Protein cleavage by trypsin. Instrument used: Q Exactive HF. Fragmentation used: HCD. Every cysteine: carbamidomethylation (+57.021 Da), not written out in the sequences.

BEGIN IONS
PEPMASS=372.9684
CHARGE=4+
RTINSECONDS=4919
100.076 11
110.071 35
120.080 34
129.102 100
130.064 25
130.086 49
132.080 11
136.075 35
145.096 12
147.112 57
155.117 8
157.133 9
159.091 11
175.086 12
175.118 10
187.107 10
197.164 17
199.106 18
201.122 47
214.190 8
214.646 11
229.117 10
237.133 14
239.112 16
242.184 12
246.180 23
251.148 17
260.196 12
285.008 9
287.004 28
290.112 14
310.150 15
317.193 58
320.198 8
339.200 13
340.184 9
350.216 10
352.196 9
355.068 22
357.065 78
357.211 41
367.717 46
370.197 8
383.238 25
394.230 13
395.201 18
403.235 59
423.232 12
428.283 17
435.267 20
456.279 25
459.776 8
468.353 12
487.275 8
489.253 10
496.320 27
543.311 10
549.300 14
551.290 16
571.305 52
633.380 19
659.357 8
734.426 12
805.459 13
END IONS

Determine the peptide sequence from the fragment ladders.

The 4+ precursor ion, m/z 372.9684, has neutral mass 1487.844 Da.

Start at 19.018 (water plus a proton) and follow the y series from the C-terminus:
y1 147.112: +128.094 = K
y2 246.180: +99.068 = V
y3 383.238: +137.058 = H
y4 496.320: +113.082 = L/I
y5 633.380: +137.060 = H
y6 734.426: +101.046 = T
y7 805.459: +71.033 = A
Taking the last y ion from MH+ leaves 683.39 = a gap, left open

The b series is read from the N-terminus and starts from a proton (1.007):
b2 242.184: +241.177 = a gap that fits K + L/I (order open)
b3 357.211: +115.027 = D
b4 456.279: +99.068 = V
b5 571.305: +115.026 = D

Across the two ladders, b 571.305 to the complement of y 805.459: 113.10 = L/I

Result: (241.177 Da)DVDLATHLHVK, incomplete where a mass is shown. I and L are not distinguished.

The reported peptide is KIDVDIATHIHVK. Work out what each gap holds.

- KI: calculated 241.179, observed 241.177
The peptide's calculated mass is 1487.846 Da.

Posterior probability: 0.99
Peak identities: 147.112 is y1 | 246.180 is y2 | 383.238 is y3 | 496.320 is y4 | 633.380 is y5 | 317.193 is y5 2+ | 734.426 is y6 | 367.717 is y6 2+ | 805.459 is y7 | 403.235 is y7 2+ | 459.776 is y8 2+ | 242.184 is b2 | 357.211 is b3 | 456.279 is b4 | 571.305 is b5 | 129.102 is y1-H2O | 130.086 is y1-NH3 | 394.230 is y7-H2O 2+ | 339.200 is b3-H2O | 340.184 is b3-NH3 | 214.190 is a2 | 428.283 is a4 | 543.311 is a5 | 201.122 is internal ID-CO | 229.117 is internal ID | 237.133 is internal HV | 239.112 is internal TH | 251.148 is internal HI | 310.150 is internal ATH | 350.216 is internal IHV | 352.196 is internal THI | 423.232 is internal IATH | 487.275 is internal HIHV | 489.253 is internal THIH | 110.071 is Imm-H